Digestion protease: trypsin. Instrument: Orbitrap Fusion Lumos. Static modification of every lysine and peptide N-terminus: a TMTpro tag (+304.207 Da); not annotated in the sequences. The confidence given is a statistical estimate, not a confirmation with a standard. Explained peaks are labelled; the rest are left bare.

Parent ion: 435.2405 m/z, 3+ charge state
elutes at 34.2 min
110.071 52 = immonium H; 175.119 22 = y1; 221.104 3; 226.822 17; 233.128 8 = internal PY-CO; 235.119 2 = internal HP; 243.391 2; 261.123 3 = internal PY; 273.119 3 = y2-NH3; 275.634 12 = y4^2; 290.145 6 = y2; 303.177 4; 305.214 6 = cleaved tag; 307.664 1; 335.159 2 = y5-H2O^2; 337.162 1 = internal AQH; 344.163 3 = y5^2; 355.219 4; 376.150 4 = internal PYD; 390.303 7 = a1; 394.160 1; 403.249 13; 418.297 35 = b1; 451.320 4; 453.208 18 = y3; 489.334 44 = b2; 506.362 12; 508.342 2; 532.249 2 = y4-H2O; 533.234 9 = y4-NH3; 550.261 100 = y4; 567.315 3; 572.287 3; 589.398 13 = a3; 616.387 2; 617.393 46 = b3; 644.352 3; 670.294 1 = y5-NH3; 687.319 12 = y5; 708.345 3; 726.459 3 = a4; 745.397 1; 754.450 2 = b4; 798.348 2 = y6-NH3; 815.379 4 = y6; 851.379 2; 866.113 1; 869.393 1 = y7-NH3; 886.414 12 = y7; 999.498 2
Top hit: LAQHPYDR (almost certain)
Modifications: only the fixed ones; Chemical formula: C52[13C]7H91N15[15N]2O16; Explained intensity: 84%; Bonds covered: 7 of 7; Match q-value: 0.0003